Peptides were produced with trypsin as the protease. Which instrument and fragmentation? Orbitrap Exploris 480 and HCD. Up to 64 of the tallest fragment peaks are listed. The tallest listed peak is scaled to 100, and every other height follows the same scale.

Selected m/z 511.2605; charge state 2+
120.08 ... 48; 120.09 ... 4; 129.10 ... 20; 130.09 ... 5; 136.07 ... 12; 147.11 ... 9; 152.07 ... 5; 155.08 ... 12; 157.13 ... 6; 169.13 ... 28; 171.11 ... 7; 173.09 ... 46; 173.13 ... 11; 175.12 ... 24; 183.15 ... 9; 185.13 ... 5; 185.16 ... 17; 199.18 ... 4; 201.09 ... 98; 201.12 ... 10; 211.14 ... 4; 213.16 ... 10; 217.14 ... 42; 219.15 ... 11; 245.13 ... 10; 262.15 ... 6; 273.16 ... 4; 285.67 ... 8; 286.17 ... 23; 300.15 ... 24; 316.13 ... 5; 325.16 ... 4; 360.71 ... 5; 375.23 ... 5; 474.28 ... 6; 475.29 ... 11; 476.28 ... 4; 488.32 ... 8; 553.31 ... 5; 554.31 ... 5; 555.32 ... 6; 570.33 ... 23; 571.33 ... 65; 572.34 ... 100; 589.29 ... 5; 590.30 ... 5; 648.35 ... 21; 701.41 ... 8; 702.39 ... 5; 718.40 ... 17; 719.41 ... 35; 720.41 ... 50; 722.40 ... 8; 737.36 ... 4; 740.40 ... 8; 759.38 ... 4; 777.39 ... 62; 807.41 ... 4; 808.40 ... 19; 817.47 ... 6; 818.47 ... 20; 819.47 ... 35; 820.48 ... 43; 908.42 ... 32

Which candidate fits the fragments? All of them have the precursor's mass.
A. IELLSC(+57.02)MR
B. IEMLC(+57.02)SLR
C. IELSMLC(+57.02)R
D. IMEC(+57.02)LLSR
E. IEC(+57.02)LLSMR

D, IMEC(+57.02)LLSR.

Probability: 99%
Matched peaks:
175.12: y(1)
217.14: a(2)
245.13: b(2)
262.15: y(2)
375.23: y(3)
488.32: y(4)
648.35: y(5)
759.38: y(6)-H2O
777.39: y(6)
908.42: y(7)